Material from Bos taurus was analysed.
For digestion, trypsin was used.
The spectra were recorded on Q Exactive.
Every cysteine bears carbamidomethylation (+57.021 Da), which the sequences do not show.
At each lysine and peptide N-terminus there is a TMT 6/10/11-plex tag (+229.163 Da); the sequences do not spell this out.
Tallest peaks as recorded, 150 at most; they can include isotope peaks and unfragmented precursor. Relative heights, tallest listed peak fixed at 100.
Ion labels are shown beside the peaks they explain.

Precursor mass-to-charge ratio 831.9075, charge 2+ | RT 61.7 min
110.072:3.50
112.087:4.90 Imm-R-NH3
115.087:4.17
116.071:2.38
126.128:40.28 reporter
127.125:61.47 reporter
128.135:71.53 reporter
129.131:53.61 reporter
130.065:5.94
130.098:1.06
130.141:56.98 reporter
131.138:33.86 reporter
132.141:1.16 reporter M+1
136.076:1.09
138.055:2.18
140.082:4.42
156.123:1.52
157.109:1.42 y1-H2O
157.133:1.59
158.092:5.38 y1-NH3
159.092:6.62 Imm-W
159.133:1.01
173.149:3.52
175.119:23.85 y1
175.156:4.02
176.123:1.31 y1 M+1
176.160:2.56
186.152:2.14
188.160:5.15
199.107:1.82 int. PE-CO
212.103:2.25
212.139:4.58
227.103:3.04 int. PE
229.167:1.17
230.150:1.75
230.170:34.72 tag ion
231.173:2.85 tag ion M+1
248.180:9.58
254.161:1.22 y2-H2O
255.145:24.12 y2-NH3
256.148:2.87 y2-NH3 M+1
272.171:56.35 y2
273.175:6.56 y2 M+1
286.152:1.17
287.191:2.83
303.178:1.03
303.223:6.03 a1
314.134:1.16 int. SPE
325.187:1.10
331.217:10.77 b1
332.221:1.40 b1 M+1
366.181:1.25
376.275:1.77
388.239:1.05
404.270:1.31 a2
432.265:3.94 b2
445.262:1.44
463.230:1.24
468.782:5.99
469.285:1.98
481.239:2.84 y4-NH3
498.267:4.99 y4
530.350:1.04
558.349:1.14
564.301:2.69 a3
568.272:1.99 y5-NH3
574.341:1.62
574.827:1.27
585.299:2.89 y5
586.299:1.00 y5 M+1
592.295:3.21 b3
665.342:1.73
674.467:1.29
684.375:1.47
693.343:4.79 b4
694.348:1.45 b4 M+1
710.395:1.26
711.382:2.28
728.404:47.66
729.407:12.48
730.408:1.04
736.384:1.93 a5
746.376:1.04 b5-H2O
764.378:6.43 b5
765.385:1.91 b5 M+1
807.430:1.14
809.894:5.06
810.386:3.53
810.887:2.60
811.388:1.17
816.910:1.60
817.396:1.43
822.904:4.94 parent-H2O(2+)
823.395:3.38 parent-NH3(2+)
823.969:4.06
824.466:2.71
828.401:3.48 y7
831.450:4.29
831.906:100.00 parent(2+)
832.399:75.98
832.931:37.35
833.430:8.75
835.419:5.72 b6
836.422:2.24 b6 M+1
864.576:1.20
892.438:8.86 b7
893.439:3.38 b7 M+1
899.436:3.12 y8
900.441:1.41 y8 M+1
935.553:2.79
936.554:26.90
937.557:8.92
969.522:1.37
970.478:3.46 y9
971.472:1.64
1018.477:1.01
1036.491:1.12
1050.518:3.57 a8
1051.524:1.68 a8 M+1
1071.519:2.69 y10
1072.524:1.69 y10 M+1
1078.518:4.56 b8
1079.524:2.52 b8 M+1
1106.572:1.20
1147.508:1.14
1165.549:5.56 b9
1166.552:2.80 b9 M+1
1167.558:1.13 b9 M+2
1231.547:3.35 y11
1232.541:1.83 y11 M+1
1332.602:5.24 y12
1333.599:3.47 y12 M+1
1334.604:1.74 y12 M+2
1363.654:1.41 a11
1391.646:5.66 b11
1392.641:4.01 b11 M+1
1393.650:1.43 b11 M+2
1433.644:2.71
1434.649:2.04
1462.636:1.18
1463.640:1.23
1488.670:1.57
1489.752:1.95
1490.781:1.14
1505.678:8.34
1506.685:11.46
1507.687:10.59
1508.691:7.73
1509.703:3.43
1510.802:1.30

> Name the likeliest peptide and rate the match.
TTCTAAGWSPEPR 99%

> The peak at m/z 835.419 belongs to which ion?
The m/z 835.419 peak is b6, meaning the first 6 residues (TTCTAA), charge 1+.

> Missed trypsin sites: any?
Zero.

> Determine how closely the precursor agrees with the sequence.
Compared with the calculated m/z (831.9090), the error amounts to -1.8 ppm.